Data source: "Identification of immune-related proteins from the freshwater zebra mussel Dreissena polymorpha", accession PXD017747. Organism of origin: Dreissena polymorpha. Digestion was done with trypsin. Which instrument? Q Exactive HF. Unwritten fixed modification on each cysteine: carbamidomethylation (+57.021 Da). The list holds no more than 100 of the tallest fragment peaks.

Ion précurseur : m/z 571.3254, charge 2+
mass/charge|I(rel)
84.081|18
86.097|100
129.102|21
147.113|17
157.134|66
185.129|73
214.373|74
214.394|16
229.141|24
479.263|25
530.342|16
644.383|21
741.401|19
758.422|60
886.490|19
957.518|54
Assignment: LAAQNNGIGRK
Match confidence: 99%
Mods: none
Calculated mass: 1140.6364 Da
Precursor error: -0.1 ppm
Intensity explained: 82%
Neutral mass: 1140.636 Da
Annotation:
ion	m/z
imm(K-NH3)	84.081
imm(L/I)	86.097
y1-H2O	129.102
y1	147.113
a2	157.134
b2	185.129
y9^2	479.263
y5	530.342
y6	644.383
y7-NH3	741.401
y7	758.422
y8	886.490
y9	957.518